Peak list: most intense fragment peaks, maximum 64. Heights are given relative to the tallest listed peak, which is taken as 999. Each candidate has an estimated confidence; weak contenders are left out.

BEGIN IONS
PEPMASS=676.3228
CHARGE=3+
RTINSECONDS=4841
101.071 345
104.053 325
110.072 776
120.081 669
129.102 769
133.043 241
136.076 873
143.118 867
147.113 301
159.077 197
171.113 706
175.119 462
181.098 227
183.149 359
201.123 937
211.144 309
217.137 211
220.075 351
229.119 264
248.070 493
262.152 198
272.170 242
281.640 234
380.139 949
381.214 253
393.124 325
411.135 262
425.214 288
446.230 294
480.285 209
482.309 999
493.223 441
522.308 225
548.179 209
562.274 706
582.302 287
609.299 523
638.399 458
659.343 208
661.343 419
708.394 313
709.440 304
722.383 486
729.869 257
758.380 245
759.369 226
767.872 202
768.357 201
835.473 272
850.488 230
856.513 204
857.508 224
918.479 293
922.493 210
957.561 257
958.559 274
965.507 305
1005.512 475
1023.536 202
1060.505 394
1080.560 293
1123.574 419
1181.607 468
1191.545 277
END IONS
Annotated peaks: 175.12 (y1); 425.21 (y3); 562.27 (y4); 281.64 (y4(2+)); 661.34 (y5); 918.48 (y8); 1005.51 (y9); 767.87 (y13(2+)); 380.14 (b3); 493.22 (b4); 609.30 (y11-NH3(2+)); 101.07 (immonium Q); 110.07 (immonium H); 136.08 (immonium Y)
Top candidate: C(pyrocam)VHIWNTQSGSLVHSYR
Reliability: moderate, 70%
Observed mass: 2025.947 Da

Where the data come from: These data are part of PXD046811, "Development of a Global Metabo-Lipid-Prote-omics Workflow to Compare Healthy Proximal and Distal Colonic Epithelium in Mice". This one is from Mus musculus. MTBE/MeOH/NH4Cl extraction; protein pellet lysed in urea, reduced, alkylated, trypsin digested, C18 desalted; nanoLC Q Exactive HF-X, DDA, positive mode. The sample: genotype: wild type; health: healthy. The proteins underwent trypsin digestion. Fragment spectra were generated by HCD and measured on Q Exactive HF-X.